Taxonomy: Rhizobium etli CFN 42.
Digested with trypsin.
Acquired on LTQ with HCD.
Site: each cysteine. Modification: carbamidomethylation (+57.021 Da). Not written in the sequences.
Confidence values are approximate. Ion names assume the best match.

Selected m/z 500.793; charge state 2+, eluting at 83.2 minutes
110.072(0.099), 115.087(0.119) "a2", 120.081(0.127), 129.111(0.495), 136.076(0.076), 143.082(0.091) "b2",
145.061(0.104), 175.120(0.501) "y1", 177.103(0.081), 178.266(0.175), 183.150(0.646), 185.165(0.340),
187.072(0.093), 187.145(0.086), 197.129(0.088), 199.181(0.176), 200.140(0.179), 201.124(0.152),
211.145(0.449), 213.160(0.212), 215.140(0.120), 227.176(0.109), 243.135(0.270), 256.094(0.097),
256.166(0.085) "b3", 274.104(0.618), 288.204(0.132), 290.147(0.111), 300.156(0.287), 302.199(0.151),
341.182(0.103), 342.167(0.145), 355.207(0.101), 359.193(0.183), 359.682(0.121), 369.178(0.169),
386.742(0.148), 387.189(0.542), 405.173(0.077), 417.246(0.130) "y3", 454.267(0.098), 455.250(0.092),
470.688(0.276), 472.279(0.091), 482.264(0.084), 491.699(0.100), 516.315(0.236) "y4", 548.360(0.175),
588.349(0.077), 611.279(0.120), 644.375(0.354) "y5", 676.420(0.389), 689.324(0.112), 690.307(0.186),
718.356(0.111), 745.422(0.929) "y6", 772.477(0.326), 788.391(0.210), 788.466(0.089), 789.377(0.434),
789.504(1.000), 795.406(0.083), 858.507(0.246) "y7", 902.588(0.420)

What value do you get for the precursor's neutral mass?
Take the m/z, subtract 1.00728, multiply what remains by 2, and you get 999.571 Da.

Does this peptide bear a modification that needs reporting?
Yes, list deamidation on Q8.

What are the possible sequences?
AAITQVLQ[Deamidated]R (confidence 0.98)

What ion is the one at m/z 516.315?
It is y4 at m/z 516.315: the last 4 residues (VLQR), charge 1+.

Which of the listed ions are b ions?
b2 and b3.